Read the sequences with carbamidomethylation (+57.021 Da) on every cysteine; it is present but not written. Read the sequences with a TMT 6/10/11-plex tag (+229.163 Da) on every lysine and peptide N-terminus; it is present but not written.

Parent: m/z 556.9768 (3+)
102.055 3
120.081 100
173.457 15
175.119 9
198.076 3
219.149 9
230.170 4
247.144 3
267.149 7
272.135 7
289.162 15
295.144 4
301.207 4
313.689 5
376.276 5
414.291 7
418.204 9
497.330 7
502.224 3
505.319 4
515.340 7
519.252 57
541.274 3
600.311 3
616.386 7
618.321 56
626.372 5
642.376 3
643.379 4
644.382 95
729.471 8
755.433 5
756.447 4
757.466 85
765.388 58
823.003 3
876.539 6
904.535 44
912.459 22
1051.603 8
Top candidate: ALTELFFVTENR
Assignment confidence: 99%
Modifications: only the fixed ones
Precursor error: +0.0 ppm
Share of listed intensity explained: 92%
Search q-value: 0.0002
Protein match: Zinc finger ZZ-type and EF-hand domain-containing protein 1 (ZZEF1, O43149)
Location: 2898-2909
Measured neutral mass: 1667.909 Da
Labelled peaks: {"175.119": "y1", "289.162": "y2", "418.204": "y3", "519.252": "y4", "618.321": "y5", "765.388": "y6", "912.459": "y7", "301.207": "b1", "414.291": "b2", "515.340": "b3", "644.382": "b4", "757.466": "b5", "904.535": "b6", "1051.603": "b7", "272.135": "y2-NH3", "502.224": "y4-NH3", "600.311": "y5-H2O", "497.330": "b3-H2O", "626.372": "b4-H2O", "616.386": "a4", "729.471": "a5", "876.539": "a6", "219.149": "FV-CO internal", "247.144": "FV internal", "267.149": "FF-CO internal", "295.144": "FF internal", "102.055": "imm(E)", "120.081": "imm(F)", "230.170": "intact tag"}

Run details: The sample was obtained from Homo sapiens. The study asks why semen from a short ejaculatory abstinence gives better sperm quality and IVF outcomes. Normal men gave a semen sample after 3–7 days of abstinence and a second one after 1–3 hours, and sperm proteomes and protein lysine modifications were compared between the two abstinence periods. Recorded for this sample: material: sperm from semen; clinical group: normal. Proteins were proteolysed with trypsin. How were the spectra acquired? On Orbitrap Fusion, using HCD.